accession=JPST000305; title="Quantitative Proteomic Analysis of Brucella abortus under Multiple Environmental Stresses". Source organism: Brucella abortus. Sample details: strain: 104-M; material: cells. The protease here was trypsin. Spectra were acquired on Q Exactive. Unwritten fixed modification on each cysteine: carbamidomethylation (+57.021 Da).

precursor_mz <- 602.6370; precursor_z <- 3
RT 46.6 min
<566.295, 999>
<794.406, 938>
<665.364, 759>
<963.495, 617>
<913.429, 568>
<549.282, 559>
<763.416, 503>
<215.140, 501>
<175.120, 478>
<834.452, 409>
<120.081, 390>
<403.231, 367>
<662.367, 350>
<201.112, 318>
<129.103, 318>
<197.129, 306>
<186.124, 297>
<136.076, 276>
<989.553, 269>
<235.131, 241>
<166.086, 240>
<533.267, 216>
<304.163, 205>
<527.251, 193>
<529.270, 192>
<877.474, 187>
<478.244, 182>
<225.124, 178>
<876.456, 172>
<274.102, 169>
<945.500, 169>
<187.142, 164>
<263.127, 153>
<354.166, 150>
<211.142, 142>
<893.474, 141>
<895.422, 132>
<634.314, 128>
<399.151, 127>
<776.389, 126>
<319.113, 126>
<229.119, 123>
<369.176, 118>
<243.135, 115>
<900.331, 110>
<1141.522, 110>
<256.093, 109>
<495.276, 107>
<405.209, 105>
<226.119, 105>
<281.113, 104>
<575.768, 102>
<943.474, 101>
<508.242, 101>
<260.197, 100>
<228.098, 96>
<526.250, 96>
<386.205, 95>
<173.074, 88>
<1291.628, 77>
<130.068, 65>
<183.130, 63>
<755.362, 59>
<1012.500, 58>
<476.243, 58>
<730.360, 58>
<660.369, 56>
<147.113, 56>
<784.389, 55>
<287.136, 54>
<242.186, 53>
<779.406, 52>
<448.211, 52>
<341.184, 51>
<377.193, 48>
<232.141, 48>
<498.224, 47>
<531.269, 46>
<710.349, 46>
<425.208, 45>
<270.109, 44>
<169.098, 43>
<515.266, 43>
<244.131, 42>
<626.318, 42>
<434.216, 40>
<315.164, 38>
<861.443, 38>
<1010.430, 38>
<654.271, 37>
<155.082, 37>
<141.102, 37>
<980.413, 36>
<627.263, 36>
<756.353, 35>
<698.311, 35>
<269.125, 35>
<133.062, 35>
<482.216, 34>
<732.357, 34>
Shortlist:
1. DGTLKPGDEVEVYVER | high
Error: +2.7 ppm | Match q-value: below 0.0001 | Source protein: 30S ribosomal protein S1 (rpsA, Q57FY6) | Measured neutral mass: 1804.889 Da
Peaks accounted for: 175.120 -> y1, 304.163 -> y2, 403.231 -> y3, 566.295 -> y4, 665.364 -> y5, 794.406 -> y6, 893.474 -> y7, 1291.628 -> y11, 274.102 -> b3, 784.389 -> b8, 913.429 -> b9, 1012.500 -> b10, 287.136 -> y2-NH3, 386.205 -> y3-NH3, 776.389 -> y6-H2O, 876.456 -> y7-NH3, 256.093 -> b3-H2O, 369.176 -> b4-H2O, 895.422 -> b9-H2O, 448.211 -> b9-H2O++, 270.109 -> internal-PGD, 399.151 -> internal-PGDE, 498.224 -> internal-PGDEV, 627.263 -> internal-PGDEVE, 136.076 -> imm(Y)